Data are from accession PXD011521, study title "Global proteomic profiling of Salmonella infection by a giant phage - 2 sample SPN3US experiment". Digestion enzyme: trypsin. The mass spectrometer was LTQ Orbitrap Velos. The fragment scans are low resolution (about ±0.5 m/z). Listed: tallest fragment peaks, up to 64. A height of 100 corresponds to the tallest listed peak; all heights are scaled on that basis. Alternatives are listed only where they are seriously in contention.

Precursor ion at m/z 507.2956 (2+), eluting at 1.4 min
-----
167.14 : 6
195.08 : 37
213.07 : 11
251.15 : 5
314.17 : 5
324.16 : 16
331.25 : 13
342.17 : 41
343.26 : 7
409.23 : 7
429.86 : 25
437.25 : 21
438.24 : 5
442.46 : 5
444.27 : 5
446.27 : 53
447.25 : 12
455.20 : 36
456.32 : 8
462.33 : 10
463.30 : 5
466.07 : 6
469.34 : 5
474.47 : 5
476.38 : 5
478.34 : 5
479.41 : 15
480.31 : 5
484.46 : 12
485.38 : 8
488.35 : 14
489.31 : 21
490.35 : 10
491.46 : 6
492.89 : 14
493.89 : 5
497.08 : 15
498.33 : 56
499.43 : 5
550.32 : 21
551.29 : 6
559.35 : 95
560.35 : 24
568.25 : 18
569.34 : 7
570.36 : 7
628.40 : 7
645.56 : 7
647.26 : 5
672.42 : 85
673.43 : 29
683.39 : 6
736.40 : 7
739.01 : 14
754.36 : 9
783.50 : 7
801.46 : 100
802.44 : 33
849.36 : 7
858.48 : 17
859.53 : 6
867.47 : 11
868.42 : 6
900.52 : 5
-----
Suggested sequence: [+42.0106]-LGELLDALK
How sure: 0.65
Lower-ranked matches: none found
Neutral mass: 1012.577 Da
Explained peaks:
m/z 331.25: y_3
m/z 446.27: y_4
m/z 559.35: y_5
m/z 672.42: y_6
m/z 801.46: y_7
m/z 858.48: y_8
m/z 429.86: y_8++
m/z 213.07: b_2
m/z 342.17: b_3
m/z 455.20: b_4
m/z 568.25: b_5
m/z 683.39: b_6
m/z 754.36: b_7
m/z 867.47: b_8
m/z 783.50: y_7-H2O
m/z 195.08: b_2-H2O
m/z 324.16: b_3-H2O
m/z 437.25: b_4-H2O
m/z 550.32: b_5-H2O
m/z 736.40: b_7-H2O
m/z 498.33: p-H2O++
m/z 438.24: b_4-H2O isotope
m/z 447.25: y_4 isotope
m/z 456.32: b_4 isotope
m/z 551.29: b_5-H2O isotope
m/z 560.35: y_5 isotope
m/z 569.34: b_5 isotope
m/z 673.43: y_6 isotope
m/z 802.44: y_7 isotope
m/z 859.53: y_8 isotope
m/z 868.42: b_8 isotope